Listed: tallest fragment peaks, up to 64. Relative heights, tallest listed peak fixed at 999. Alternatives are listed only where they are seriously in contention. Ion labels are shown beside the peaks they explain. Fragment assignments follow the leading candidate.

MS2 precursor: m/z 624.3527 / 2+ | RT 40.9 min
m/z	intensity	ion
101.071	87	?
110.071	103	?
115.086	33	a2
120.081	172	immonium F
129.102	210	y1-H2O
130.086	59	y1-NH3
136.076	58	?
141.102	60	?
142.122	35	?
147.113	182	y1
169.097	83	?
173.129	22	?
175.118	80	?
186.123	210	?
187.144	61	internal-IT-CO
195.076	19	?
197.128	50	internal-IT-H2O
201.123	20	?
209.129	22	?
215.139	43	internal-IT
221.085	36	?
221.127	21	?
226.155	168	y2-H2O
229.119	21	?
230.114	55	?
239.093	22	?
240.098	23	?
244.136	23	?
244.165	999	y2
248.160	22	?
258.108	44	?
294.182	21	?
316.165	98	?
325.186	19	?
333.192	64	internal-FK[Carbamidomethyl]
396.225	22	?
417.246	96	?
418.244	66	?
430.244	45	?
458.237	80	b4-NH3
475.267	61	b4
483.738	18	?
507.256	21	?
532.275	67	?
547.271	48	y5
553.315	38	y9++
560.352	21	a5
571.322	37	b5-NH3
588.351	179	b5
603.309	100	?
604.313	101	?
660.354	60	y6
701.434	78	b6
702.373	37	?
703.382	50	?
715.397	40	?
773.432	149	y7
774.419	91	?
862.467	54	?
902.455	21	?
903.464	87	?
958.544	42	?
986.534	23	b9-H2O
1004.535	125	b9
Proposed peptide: AAFK[Carbamidomethyl]IITSDPK
Posterior probability: 75%
Lower-ranked matches: none
Precursor neutral mass: 1246.691 Da

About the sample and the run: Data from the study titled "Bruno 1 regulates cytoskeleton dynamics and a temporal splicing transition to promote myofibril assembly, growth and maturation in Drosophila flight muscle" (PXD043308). The origin of the sample is Drosophila melanogaster. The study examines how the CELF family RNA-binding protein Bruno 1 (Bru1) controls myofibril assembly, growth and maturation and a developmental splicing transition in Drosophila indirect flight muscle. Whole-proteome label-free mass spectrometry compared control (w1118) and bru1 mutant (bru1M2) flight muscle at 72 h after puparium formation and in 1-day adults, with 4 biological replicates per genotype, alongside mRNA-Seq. Experimental condition: material: flight muscle. Enzyme: trypsin. Note that the data were acquired on Q Exactive HF with HCD fragmentation.